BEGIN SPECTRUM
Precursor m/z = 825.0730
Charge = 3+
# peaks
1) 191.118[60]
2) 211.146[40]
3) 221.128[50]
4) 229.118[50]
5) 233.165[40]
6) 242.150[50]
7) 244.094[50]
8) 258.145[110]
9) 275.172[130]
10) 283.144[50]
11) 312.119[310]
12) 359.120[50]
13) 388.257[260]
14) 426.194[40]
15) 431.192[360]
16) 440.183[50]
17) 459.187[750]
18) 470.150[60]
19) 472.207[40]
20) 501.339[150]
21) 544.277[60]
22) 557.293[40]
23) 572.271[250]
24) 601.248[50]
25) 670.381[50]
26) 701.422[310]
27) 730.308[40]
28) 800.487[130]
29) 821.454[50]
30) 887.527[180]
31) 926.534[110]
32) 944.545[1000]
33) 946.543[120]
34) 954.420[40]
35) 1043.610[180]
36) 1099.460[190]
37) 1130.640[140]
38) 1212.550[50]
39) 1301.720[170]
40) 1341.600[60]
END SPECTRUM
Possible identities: {"[Gln->pyro-Glu]-QEAFLENEDLGNSVGSVEALLQK": "99%"}
Elemental formula: C107H169N27O40 | Calculated mass: 2472.2020 Da | Intensity explained: 82% | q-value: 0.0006
Ion assignments: [(229.118, "internal DL"), (242.150, "internal LQ"), (244.094, "internal EN"), (258.145, "y2-NH3"), (275.172, "y2"), (312.119, "b3"), (359.120, "internal NED"), (388.257, "y3"), (431.192, "a4"), (459.187, "b4"), (472.207, "internal NEDL"), (501.339, "y4"), (544.277, "a5"), (572.271, "b5"), (701.422, "y6"), (800.487, "y7"), (887.527, "y8"), (926.534, "y9-H2O"), (944.545, "y9"), (1043.610, "y10"), (1130.640, "y11"), (1301.720, "y13")]

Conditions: The sample originates from Mus musculus. The sample: material: brain. Digest: trypsin. The data come from Q Exactive.